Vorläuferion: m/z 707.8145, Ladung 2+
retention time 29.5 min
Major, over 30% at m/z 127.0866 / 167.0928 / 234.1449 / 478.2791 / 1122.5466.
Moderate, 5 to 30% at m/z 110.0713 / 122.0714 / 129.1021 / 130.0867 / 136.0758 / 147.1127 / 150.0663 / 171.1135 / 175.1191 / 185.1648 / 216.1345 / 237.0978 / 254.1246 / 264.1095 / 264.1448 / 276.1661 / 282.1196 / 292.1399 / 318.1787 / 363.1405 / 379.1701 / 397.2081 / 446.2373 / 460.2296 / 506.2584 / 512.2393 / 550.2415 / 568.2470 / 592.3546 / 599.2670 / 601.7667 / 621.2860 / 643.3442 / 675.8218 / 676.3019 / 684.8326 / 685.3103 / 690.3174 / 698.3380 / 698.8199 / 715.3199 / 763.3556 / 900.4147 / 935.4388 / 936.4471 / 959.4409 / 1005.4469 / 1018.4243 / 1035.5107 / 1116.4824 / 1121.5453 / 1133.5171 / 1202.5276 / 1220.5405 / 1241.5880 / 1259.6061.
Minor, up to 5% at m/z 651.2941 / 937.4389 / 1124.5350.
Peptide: [+57.0215]-HSQGTFTSDYSK [low, 50%]; else H[+57.0215]SQGTFTSDYSK [low, 40%]
These differ only in where the modification sits.
Interpreted peaks, taking the likeliest candidate: a1 at 167.0928, y2 at 234.1449, b2 at 282.1196, y11 at 1220.5405, imm(Y) at 136.0758, y3 at 397.2081, b9 at 1018.4243, y1 at 147.1127, y1-18 at 129.1021, a2 at 254.1246, imm(H) at 110.0713, y11-18^2 at 601.7667, y9 at 1005.4469, y1-17 at 130.0867, y2-18 at 216.1345, y10-17 at 1116.4824, y5 at 599.2670, y11-18 at 1202.5276, b6 at 715.3199, b5-18 at 550.2415, y4 at 512.2393, y10 at 1133.5171, b2-18 at 264.1095, b5 at 568.2470

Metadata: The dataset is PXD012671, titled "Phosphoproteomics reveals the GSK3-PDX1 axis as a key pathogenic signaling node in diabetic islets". Organisms in this study: Homo sapiens and Mus musculus. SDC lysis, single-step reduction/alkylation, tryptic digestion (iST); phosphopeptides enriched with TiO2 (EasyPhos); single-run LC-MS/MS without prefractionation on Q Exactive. Experimental condition: material: pancreatic islets. The peptides come from proteins digested with trypsin. The fragmentation method was HCD, and the measurements were made on Q Exactive.